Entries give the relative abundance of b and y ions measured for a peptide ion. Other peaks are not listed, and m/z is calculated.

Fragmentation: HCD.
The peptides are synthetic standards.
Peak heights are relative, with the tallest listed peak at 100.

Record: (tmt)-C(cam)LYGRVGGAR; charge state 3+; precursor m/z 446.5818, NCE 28
mz:440.239 int:100.0 = b(5)(2+); mz:582.313 int:88.0 = b(9)(2+); mz:459.267 int:78.0 = y(5); mz:503.285 int:71.0 = b(2); mz:360.199 int:63.0 = y(4); mz:175.119 int:59.0 = y(1); mz:390.201 int:34.0 = b(1); mz:474.772 int:27.0 = y(9)(2+); mz:666.348 int:26.0 = b(3); mz:546.795 int:25.0 = b(8)(2+);
mz:418.230 int:11.0 = y(8)(2+); mz:303.178 int:8.0 = y(3); mz:723.370 int:7.0 = b(4); mz:230.137 int:6.0 = y(5)(2+); mz:336.699 int:5.0 = y(7)(2+); mz:489.773 int:5.0 = b(6)(2+); mz:246.156 int:4.0 = y(2)

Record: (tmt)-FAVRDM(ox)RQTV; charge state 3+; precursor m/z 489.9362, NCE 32
mz:409.740 int:100.0 = b(5)(2+); mz:448.276 int:47.4 = b(2); mz:625.337 int:26.3 = b(8)(2+); mz:352.226 int:21.1 = b(4)(2+); mz:219.134 int:18.4 = y(2); mz:547.344 int:18.4 = b(3); mz:650.329 int:18.4 = y(5); mz:118.086 int:15.8 = y(1); mz:561.308 int:15.8 = b(7)(2+); mz:503.294 int:13.2 = y(4);
mz:377.239 int:10.5 = b(1); mz:483.257 int:7.9 = b(6)(2+); mz:765.356 int:2.6 = y(6)

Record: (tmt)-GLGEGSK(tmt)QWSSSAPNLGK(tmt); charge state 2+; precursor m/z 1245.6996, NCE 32
mz:757.477 int:100.0 = y(5); mz:433.297 int:42.0 = y(2); mz:376.276 int:28.0 = y(1); mz:1215.710 int:25.0 = b(8); mz:828.514 int:23.0 = y(6); mz:953.033 int:22.0 = y(14)(2+); mz:1089.610 int:21.0 = y(9); mz:546.381 int:20.0 = y(3); mz:586.340 int:19.0 = b(4); mz:1046.065 int:17.0 = y(16)(2+);
mz:1087.651 int:17.0 = b(7); mz:1733.922 int:17.0 = b(13); mz:867.465 int:14.0 = b(13)(2+); mz:973.013 int:14.0 = b(15)(2+); mz:1275.689 int:14.0 = y(10); mz:1401.789 int:13.0 = b(9); mz:915.546 int:12.0 = y(7); mz:1002.578 int:12.0 = y(8); mz:1029.555 int:10.0 = b(16)(2+); mz:1662.885 int:9.0 = b(12);
mz:400.276 int:8.0 = b(2); mz:1403.748 int:8.0 = y(11); mz:831.946 int:7.0 = b(12)(2+); mz:1102.607 int:6.0 = y(17)(2+); mz:1488.821 int:6.0 = b(10); mz:1575.853 int:6.0 = b(11); mz:643.361 int:5.0 = b(5); mz:660.424 int:5.0 = y(4); mz:924.523 int:5.0 = y(13)(2+); mz:1017.555 int:5.0 = y(15)(2+);
mz:287.192 int:4.0 = b(1); mz:730.393 int:4.0 = b(6)

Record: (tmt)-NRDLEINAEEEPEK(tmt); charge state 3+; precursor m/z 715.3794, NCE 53
mz:308.174 int:100.0 = b(3)(2+); mz:429.238 int:66.7 = b(5)(2+); mz:376.276 int:65.3 = y(1); mz:505.318 int:38.7 = y(2); mz:542.801 int:30.7 = b(7)(2+); mz:602.371 int:29.3 = y(3); mz:344.213 int:26.7 = b(1); mz:857.468 int:24.0 = b(5); mz:615.341 int:20.0 = b(3); mz:364.716 int:12.0 = b(4)(2+);
mz:250.661 int:10.7 = b(2)(2+); mz:485.780 int:9.3 = b(6)(2+); mz:500.314 int:9.3 = b(2); mz:728.425 int:5.3 = b(4); mz:1084.595 int:4.0 = b(7); mz:578.320 int:2.7 = b(8)(2+); mz:731.414 int:2.7 = y(4)